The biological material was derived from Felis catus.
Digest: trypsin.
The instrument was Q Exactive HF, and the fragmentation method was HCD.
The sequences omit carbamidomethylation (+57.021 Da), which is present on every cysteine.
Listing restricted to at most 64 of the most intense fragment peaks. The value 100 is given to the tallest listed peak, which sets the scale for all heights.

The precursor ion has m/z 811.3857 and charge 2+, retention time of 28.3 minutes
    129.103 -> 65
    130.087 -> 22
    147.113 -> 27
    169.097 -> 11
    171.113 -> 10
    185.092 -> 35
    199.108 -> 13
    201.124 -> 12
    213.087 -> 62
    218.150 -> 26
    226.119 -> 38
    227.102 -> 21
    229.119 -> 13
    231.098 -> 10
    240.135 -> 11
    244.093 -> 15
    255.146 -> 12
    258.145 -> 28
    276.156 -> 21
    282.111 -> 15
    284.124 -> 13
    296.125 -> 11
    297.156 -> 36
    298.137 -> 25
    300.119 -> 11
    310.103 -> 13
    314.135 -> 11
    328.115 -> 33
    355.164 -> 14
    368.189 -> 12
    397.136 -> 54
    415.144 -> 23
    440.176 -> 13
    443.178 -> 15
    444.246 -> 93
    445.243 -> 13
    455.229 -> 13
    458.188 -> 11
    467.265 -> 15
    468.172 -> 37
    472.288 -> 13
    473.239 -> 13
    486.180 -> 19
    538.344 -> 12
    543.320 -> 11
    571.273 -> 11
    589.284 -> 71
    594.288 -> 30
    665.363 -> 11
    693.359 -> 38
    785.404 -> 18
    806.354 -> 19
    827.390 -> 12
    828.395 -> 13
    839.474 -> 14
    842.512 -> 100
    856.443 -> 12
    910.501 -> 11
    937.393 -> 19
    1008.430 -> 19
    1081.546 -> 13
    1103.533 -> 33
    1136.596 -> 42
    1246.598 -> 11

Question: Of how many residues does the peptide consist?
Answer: 17 residues.

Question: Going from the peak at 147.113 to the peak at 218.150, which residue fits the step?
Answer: The step is 71.037; alanine (A) has residue mass 71.037 and matches it.

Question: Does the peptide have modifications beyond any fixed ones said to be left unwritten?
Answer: No reportable modification.

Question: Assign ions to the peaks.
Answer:
y1 +K	147.113
y2 +A	218.150
y4 +PE	444.246
y5 +V	543.320
y10	910.501
y12 +PE	1136.596
b2 +DP	213.087
b3 +D	328.115
b4 +S	415.144
b5 +A	486.180
b10	937.393
b11 +A	1008.430
y1-H2O	129.103
y1-NH3	130.087
y2-NH3	201.124
b3-H2O	310.103
b4-H2O	397.136
b5-H2O	468.172
a2	185.092
a3	300.119
a5	458.188
internal AGP	226.119
internal PAA	240.135
internal AGPA	297.156
internal PEAG	355.164

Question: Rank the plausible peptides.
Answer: DPDSAPEAGPAAVPEAK [99%]

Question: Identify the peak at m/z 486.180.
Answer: The peak at m/z 486.180 comes from b5, that is, the first 5 residues (DPDSA), charge 1+.

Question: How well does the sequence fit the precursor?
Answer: Theoretical m/z 811.3888; mass error -3.9 ppm.